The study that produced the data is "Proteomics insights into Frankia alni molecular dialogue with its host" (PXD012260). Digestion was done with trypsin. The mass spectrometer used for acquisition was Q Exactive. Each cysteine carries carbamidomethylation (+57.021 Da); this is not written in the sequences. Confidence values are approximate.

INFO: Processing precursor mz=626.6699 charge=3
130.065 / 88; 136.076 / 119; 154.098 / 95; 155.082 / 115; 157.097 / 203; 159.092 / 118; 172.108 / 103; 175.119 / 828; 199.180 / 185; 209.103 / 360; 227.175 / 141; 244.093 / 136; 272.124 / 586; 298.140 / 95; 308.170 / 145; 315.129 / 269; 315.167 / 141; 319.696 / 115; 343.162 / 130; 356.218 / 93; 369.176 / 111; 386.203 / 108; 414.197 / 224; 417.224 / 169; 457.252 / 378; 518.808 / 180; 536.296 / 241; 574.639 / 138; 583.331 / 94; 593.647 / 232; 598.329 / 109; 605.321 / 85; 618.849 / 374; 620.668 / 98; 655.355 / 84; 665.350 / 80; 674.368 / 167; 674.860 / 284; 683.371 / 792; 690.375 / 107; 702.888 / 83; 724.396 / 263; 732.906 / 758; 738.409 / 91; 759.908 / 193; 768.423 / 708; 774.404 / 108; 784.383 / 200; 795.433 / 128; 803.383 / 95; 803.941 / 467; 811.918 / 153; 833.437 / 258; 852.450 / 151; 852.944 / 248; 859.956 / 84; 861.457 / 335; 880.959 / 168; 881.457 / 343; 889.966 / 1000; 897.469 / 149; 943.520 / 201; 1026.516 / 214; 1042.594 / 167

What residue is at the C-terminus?
Arginine, i.e. R.

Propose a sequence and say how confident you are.
- VGDAAVEAELREHVARR (prob. 99%)

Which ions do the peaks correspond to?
{"889.966": "y16++", "175.119": "y1", "683.371": "y11++", "732.906": "y12++", "768.423": "y13++", "272.124": "b3", "803.941": "y14++", "618.849": "y10++", "881.457": "y16-NH3++", "861.457": "y15++", "674.860": "y11-NH3++", "315.129": "int GDAA", "724.396": "y12-NH3++", "852.944": "y15-NH3++", "536.296": "y14+++", "593.647": "y16+++", "414.197": "b5", "157.097": "b2", "759.908": "y13-NH3++", "518.808": "y8++", "880.959": "y16-H2O++", "674.368": "y11-H2O++", "852.450": "b16++", "308.170": "int HVA", "315.167": "a4", "574.639": "y15+++", "244.093": "int GDA", "343.162": "b4", "795.433": "y14-NH3++", "319.696": "y5++", "386.203": "a5", "620.668": "parent-H2O+++", "583.331": "y9++"}
Further peaks fit a co-eluting peptide: ILEIGYDSSKK, 2+, precursor 626.84. Ions: b2 227.175, b3 356.218, y7 784.383, y8 897.469, y9 1026.516